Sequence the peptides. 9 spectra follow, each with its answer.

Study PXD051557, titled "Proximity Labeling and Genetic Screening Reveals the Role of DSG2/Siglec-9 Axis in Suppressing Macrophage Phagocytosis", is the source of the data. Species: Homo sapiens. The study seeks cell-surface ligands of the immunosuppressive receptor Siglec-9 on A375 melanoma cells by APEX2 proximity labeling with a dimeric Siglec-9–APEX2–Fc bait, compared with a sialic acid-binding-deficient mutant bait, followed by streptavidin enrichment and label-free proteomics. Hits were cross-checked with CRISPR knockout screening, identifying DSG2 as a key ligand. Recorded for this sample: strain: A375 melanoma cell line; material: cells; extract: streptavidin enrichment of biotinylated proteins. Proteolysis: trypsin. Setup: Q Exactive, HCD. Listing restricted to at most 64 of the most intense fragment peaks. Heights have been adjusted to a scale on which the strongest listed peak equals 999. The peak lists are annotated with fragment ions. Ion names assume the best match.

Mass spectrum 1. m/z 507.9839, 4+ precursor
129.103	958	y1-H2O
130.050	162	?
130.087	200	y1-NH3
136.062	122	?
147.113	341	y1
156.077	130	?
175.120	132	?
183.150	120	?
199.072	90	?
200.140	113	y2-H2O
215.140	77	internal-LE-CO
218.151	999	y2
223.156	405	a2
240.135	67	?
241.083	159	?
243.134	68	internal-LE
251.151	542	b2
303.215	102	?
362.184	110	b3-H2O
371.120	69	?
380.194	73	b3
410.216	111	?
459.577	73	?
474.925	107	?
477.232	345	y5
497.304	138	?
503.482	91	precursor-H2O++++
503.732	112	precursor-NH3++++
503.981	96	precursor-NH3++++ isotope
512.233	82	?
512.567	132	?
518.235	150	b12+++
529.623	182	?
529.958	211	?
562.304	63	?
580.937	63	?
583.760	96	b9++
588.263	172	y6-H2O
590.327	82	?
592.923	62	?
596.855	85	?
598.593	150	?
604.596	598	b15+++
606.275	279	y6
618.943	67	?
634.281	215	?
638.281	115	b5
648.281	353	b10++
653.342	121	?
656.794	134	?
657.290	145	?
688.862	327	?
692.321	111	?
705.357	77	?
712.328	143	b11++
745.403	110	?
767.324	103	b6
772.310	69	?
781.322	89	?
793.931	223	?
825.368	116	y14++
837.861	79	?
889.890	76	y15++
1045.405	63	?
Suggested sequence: HLEEEEERNEKEGSDAK - 99%
Mods: none
Taxon: Homo sapiens

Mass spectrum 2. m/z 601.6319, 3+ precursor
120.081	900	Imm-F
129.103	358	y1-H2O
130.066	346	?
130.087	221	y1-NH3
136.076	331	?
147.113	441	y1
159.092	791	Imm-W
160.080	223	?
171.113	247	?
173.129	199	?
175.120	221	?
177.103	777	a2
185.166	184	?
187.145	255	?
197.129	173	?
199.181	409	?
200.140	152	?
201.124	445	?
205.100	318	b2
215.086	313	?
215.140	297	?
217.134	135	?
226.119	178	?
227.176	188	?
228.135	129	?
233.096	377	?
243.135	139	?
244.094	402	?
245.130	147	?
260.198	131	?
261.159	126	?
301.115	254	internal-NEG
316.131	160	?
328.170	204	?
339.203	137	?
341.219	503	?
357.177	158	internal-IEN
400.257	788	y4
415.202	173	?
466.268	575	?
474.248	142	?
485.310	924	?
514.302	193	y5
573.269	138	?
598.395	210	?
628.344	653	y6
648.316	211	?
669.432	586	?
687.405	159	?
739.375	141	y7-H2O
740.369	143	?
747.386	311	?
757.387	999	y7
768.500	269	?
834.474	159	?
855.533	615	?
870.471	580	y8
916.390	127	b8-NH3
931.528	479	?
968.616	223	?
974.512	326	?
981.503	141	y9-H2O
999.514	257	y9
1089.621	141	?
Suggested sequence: GFNEGLWEIENNPGVK - 99%
Mods: none
Taxon: Homo sapiens

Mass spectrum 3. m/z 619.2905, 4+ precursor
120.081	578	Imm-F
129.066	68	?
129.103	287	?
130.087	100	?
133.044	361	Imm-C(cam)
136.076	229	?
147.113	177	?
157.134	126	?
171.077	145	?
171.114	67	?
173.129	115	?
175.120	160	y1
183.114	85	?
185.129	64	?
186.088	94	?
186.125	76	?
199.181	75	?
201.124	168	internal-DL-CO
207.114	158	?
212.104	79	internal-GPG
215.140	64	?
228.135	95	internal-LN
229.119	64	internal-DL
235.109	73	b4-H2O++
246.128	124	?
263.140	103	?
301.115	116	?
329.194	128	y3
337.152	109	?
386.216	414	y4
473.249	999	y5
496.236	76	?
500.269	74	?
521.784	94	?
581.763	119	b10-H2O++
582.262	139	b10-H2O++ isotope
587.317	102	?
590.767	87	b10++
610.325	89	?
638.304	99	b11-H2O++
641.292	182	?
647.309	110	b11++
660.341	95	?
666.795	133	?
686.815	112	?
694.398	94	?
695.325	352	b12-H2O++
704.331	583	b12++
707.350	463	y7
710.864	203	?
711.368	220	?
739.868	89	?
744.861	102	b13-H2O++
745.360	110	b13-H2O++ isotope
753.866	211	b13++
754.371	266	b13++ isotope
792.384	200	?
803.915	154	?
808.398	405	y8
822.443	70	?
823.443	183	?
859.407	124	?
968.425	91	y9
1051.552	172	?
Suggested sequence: ENKDDLNHVDLNVC[Carbamidomethyl]TSFSGPGR - 90%
Mods: carbamidomethylation on C14
Taxon: Homo sapiens

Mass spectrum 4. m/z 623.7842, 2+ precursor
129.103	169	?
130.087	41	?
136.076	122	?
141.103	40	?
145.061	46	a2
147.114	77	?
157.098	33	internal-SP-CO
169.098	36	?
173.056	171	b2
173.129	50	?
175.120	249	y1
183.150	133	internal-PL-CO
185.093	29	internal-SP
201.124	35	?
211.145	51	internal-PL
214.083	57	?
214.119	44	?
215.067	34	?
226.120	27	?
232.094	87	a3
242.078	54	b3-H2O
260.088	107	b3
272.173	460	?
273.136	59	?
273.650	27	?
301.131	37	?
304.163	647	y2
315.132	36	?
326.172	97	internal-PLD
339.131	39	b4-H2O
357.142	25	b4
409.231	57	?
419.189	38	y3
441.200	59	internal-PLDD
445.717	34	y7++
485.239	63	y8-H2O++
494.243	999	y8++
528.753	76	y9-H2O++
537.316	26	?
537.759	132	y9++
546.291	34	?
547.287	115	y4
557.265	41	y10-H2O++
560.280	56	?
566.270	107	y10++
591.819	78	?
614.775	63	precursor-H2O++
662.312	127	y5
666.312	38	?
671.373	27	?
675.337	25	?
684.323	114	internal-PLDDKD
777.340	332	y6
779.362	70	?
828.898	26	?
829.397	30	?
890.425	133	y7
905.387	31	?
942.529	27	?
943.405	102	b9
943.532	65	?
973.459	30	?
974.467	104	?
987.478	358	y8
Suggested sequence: DGSPLDDKDER - 99%
Mods: none
Taxon: Homo sapiens

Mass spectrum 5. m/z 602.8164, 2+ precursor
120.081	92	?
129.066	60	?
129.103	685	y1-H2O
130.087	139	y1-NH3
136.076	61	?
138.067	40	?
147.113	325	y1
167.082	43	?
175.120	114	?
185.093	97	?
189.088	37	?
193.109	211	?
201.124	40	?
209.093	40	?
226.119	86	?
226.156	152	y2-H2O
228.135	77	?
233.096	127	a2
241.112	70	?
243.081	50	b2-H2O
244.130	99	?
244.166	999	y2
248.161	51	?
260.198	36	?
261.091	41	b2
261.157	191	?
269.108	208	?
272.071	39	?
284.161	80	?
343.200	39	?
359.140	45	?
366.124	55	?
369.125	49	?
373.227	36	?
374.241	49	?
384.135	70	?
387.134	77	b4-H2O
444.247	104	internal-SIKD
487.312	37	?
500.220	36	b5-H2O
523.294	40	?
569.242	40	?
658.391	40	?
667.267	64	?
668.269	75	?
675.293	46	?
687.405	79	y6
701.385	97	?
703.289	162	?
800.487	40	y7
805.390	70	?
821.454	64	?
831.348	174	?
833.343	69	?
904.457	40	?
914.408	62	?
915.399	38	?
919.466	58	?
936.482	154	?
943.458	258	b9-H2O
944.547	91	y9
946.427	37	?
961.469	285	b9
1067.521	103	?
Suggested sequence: EMGSLSIKDPK - 99%
Mods: none
Taxon: Homo sapiens

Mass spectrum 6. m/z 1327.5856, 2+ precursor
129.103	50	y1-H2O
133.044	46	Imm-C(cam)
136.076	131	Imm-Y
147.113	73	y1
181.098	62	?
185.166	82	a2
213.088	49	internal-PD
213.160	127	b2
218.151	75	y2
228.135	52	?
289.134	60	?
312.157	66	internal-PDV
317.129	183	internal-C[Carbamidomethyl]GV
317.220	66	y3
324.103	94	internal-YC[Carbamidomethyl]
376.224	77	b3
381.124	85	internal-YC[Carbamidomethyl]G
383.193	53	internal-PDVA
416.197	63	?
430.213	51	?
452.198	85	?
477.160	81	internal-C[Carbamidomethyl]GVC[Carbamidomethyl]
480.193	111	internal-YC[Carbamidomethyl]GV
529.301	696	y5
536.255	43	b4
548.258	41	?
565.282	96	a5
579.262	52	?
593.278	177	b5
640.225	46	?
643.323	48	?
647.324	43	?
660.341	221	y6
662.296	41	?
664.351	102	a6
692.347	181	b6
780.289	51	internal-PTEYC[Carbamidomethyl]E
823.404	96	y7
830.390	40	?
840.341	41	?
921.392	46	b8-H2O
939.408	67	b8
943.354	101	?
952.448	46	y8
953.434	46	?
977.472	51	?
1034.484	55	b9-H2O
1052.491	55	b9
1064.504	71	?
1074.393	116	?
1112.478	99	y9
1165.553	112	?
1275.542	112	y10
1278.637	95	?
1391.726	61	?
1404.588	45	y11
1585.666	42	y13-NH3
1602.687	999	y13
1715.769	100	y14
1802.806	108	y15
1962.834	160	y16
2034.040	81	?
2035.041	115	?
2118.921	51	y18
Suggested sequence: VLYC[Carbamidomethyl]GVC[Carbamidomethyl]SLPTEYC[Carbamidomethyl]EYMPDVAK - 99%
Mods: carbamidomethylation on C4, carbamidomethylation on C7 and carbamidomethylation on C14
Taxon: Homo sapiens

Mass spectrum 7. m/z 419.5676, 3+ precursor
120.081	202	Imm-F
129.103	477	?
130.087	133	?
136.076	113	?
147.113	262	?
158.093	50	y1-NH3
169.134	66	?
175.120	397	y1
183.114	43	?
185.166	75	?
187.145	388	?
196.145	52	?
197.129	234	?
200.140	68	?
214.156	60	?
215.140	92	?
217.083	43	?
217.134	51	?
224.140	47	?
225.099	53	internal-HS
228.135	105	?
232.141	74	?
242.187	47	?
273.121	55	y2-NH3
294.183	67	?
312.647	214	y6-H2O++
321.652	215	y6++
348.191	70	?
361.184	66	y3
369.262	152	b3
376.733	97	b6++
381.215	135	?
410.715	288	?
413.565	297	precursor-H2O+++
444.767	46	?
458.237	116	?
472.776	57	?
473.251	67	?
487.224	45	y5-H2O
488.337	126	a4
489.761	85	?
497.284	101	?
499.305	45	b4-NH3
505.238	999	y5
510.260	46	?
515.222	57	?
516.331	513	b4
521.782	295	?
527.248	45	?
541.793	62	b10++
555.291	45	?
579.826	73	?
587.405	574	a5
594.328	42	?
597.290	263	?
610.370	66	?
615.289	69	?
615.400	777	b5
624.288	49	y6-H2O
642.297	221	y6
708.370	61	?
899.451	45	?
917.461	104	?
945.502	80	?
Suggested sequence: RVLFVHSGADR - 99%
Mods: none
Taxon: Homo sapiens

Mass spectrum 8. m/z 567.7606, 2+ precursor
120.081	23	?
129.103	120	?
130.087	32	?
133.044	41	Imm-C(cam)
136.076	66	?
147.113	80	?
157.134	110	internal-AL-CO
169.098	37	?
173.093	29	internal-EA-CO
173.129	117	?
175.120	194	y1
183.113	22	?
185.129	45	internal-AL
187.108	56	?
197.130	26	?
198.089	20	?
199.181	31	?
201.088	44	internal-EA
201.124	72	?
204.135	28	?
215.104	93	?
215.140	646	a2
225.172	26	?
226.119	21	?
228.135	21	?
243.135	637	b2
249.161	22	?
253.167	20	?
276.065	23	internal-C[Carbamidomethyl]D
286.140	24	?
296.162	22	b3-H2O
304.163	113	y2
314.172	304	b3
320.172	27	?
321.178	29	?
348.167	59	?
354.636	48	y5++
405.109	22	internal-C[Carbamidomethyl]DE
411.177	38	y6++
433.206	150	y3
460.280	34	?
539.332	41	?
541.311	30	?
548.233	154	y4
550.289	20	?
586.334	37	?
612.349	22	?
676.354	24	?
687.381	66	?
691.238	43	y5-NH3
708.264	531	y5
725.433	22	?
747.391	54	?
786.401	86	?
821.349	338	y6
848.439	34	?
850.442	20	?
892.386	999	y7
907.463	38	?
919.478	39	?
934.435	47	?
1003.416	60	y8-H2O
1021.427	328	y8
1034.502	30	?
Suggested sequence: IEALC[Carbamidomethyl]DEER - 99%
Mods: carbamidomethylation on C5
Taxon: Homo sapiens

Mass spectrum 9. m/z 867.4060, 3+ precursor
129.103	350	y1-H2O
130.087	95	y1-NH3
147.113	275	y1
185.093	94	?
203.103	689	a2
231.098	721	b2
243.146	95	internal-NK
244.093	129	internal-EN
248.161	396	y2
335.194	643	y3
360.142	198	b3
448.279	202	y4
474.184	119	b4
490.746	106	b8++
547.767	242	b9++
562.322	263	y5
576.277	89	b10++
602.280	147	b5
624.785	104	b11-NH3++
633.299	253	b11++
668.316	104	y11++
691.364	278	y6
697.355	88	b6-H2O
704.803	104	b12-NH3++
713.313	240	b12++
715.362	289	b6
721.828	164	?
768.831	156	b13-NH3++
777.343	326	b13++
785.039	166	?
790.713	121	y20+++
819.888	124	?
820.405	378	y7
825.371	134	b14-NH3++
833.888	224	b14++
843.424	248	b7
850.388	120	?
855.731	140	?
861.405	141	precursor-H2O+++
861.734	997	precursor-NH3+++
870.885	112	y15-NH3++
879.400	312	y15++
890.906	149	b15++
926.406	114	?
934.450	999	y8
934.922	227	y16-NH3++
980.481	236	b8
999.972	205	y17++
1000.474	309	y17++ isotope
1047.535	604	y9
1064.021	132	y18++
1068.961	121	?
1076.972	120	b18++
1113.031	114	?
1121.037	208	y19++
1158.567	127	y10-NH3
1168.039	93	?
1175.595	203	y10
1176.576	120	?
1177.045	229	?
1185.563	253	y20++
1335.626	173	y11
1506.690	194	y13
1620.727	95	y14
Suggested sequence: TEENKIQHNGNC[Carbamidomethyl]QLNEENLSTK - 99%
Mods: carbamidomethylation on C12
Taxon: Homo sapiens